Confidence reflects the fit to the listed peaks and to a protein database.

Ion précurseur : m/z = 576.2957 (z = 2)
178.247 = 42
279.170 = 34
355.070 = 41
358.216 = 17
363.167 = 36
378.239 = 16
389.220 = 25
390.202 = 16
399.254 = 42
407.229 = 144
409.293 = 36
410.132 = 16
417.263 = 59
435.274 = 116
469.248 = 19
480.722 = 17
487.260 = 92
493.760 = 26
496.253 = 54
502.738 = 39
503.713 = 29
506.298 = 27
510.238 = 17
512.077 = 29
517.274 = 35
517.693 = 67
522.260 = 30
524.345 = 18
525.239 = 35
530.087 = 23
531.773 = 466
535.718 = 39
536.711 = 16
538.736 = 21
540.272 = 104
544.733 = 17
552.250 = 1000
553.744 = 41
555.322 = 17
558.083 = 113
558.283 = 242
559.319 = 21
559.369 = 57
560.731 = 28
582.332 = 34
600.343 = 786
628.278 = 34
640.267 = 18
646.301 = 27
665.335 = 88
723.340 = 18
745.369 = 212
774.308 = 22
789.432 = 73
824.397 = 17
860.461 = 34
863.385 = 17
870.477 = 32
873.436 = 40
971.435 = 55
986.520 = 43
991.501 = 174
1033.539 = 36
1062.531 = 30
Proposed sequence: MLLEIPYMAA (confident)
Elemental formula: C53H86N10O14S2 | Theoretical neutral mass: 1150.5766 Da | Intensity explained: 44% | Backbone bonds with an ion: 6 of 9 | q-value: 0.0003 | Precursor neutral mass: 1150.577 Da
Peak identities:
358.216	b3+
469.248	b4-H2O+
487.260	b4+
552.250	y5+
582.332	b5-H2O+
600.343	b5+
665.335	y6+
860.461	b7+
991.501	b8+
1062.531	b9+

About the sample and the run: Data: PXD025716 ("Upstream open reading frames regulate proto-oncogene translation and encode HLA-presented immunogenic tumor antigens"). The sample was obtained from Homo sapiens. Experimental condition: material: CD34-enriched hematopoietic progenitor cells from mobilized blood; clinical group: benign (no hematological malignancy); extract: HLA class I peptides (W6/32 immunoaffinity); method: nano-LC-MS/MS, Orbitrap Fusion Lumos, CID, positive. Prep note: protease digestion skipped. Fragmentation | CID.